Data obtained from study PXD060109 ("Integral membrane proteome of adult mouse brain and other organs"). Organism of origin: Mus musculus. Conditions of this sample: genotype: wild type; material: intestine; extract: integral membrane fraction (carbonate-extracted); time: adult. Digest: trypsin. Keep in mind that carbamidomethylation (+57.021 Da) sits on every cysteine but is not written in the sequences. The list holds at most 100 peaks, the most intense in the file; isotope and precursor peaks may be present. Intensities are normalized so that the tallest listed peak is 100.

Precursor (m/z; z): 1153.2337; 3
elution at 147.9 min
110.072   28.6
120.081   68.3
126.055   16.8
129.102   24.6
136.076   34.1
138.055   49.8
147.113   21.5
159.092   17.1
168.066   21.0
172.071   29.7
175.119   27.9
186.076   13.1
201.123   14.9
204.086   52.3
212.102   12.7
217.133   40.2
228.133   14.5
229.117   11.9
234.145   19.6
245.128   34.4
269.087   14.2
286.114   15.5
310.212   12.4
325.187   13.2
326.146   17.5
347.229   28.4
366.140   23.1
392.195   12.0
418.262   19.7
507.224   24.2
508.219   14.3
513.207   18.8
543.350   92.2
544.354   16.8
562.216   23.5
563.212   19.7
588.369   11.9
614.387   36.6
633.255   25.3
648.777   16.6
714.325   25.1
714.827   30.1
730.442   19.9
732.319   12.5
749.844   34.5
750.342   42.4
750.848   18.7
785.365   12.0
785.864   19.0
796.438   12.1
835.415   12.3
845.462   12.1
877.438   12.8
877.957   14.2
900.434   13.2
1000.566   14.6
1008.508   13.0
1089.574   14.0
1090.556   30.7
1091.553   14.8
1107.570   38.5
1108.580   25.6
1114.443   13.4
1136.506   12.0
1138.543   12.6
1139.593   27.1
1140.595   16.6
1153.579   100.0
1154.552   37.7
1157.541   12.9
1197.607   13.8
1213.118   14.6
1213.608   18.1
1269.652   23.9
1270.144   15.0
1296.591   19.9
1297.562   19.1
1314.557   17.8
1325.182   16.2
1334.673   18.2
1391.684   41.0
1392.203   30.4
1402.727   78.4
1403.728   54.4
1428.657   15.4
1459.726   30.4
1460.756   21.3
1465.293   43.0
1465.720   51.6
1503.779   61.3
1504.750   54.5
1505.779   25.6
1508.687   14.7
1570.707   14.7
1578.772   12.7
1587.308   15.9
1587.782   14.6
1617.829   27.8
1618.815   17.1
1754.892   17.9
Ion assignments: 543.350 -> y5 | 1402.727 -> y13 | 1403.728 -> y13 iso1 | 750.342 -> b13^2 iso1 | 614.387 -> y6 | 749.844 -> b13^2 | 714.827 -> b12^2 iso1 | 110.072 -> imm. H | 347.229 -> y3 | 714.325 -> b12^2 | 129.102 -> y1-18 | 147.113 -> y1 | 234.145 -> y2 | 785.864 -> b14^2 iso1 | 750.848 -> b13^2 iso2 | 1314.557 -> b11 | 159.092 -> imm. W | 544.354 -> y5 iso1 | 648.777 -> b11-18^2 | 1000.566 -> y10 | 508.219 -> b5 | 1114.443 -> b9 | 310.212 -> internal PVL | 785.365 -> b14^2
Leading candidate: (-17.03)-QHTASWM(+15.99)CLSLLAALASSAGDTWASEVAPVLSK, probability 0.99
PTMs: cyclisation to pyroglutamate on the N-terminus and oxidation on M7 | Calculated mass: 3456.6694 Da | Precursor mass error: +2.9 ppm | Backbone bonds with an ion: 13 of 32 | Taxon: Mus musculus | Stretches of unproven order: Q1-S5, W6-L9, S10-L11, L15-G20, D21-W23, A24-V27, P29-V30